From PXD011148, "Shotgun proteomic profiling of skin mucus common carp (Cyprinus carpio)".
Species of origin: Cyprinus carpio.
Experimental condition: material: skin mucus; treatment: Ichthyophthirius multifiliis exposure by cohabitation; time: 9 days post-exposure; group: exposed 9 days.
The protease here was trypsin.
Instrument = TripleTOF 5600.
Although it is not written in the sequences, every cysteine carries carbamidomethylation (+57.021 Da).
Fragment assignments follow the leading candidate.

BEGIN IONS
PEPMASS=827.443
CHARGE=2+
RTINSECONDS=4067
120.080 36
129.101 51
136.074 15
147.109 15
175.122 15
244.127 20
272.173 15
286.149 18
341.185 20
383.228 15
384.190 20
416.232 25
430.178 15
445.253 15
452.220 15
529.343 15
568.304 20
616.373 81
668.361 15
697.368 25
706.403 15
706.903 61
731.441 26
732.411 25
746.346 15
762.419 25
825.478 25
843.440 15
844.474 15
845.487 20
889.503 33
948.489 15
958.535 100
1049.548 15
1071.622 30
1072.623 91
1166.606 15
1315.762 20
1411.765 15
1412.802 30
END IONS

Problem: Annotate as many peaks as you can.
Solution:
175.122: y1 +R
529.343: y4 +IIQ
616.373: y5 +S
844.474: y7 +ID
958.535: y8 +N
1071.622: y9 +L
1411.765: y12 +PDK
706.403: y12++
286.149: y2-NH3
762.419: y13-NH3++
568.304: int. PDKLN

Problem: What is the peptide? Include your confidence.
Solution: (ac)-AEPDKLNIDSIIQR
Confidence: almost certain, 99%

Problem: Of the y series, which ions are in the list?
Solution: y1, y4, y5, y7, y8, y9 and y12.